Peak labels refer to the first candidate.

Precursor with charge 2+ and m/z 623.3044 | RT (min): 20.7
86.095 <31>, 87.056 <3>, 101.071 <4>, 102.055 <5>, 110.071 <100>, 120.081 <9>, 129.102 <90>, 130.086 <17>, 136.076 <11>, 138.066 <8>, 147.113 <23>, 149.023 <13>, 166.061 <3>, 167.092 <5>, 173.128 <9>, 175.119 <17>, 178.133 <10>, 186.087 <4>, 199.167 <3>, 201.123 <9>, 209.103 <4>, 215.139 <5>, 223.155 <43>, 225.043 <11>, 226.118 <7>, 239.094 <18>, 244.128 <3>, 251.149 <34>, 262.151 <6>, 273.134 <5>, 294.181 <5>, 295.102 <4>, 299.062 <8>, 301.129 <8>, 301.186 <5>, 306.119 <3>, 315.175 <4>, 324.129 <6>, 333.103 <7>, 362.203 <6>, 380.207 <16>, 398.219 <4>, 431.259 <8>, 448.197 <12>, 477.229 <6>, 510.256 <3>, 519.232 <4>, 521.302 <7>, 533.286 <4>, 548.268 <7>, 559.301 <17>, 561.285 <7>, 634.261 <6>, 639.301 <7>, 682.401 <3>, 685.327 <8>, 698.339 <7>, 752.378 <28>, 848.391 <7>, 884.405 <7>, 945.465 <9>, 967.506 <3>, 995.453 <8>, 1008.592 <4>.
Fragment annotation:
y1 +K	147.113
y3 +TN	362.203
y4 +D	477.229
y5 +A	548.268
y6 +H	685.327
y7 +Y	848.391
y8 +F	995.453
b2 +HL	251.149
b3 +F	398.219
b4 +Y	561.285
b5 +H	698.339
b7 +AD	884.405
y1-H2O	129.102
y1-NH3	130.086
y2-NH3	244.128
b3-H2O	380.207
a2	223.155
a4	533.286
HA internal	209.103
YH-CO internal	273.134
YH internal	301.129
HAD internal	324.129
FYH internal	448.197
FYHA internal	519.232
immonium L/I	86.095
immonium N	87.056
immonium H	110.071
immonium F	120.081
immonium Y	136.076
Putative IDs:
1. HLFYHADTNK (prob. 99%)
Elemental formula: C57H80N16O16
Explained intensity: 65%
Bond coverage: 7 of 9
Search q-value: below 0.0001
Neutral mass: 1244.594 Da
Order not shown by the fragments: H1-L2, T8-N9

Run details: The biological source of the sample is Schistosoma mansoni. Recorded for this sample: material: male posterior third (back end); time: adult, 45 days after mouse infection; sex: male. Proteins were proteolysed with trypsin.